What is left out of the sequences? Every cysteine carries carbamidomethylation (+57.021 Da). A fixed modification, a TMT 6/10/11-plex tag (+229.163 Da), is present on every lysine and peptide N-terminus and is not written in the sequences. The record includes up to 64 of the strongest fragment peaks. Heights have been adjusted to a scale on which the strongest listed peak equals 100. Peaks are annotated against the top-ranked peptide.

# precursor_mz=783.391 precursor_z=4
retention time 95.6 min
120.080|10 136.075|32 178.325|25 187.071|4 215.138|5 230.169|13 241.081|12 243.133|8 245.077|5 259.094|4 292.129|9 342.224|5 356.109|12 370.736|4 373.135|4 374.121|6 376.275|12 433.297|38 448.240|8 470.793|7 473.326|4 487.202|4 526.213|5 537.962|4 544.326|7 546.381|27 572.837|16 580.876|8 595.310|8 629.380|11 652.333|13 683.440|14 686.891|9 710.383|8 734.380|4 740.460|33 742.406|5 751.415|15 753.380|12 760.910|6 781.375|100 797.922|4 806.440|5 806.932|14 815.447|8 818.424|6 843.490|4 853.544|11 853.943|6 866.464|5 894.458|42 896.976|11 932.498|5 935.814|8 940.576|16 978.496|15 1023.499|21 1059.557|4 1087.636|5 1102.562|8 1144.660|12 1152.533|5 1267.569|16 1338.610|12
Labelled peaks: 376.275 y1 | 433.297 y2 | 546.381 y3 | 683.440 y4 | 342.224 y4^2 | 740.460 y5 | 370.736 y5^2 | 853.544 y6 | 940.576 y7 | 470.793 y7^2 | 1087.636 y8 | 544.326 y8^2 | 1144.660 y9 | 572.837 y9^2 | 629.380 y10^2 | 686.891 y11^2 | 751.415 y12^2 | 815.447 y13^2 | 896.976 y14^2 | 932.498 y15^2 | 448.240 b2 | 595.310 b3 | 652.333 b4 | 781.375 b5 | 894.458 b6 | 1023.499 b7 | 1152.533 b8 | 1267.569 b9 | 1338.610 b10 | 742.406 y12-H2O^2 | 806.440 y13-H2O^2 | 806.932 y13-NH3^2 | 753.380 a5 | 866.464 a6 | 187.071 internal GE | 215.138 internal EI-CO | 241.081 internal EE-H2O | 243.133 internal EI | 245.077 internal ED | 259.094 internal EE | 292.129 internal YQ | 356.109 internal EED-H2O | 373.135 internal QED | 374.121 internal EED | 487.202 internal IEED | 120.080 F immonium | 136.075 Y immonium | 230.169 intact tag
Leading candidate: MSFGEIEEDAYQEDLGFSLGHLGK
ID confidence: 99%
Theoretical neutral mass: 3129.5371 Da; Share of listed intensity explained: 85%; Precursor neutral mass: 3129.535 Da; Residues whose order the peaks leave open: M1-S2

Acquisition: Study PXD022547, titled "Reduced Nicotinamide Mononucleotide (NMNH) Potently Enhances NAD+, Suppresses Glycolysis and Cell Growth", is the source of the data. In terms of species, the sample is from Homo sapiens. Recorded for this sample: material: cultured cells. The proteins had been digested by trypsin. The instrument in this experiment was Orbitrap Fusion Lumos; ions were fragmented by HCD.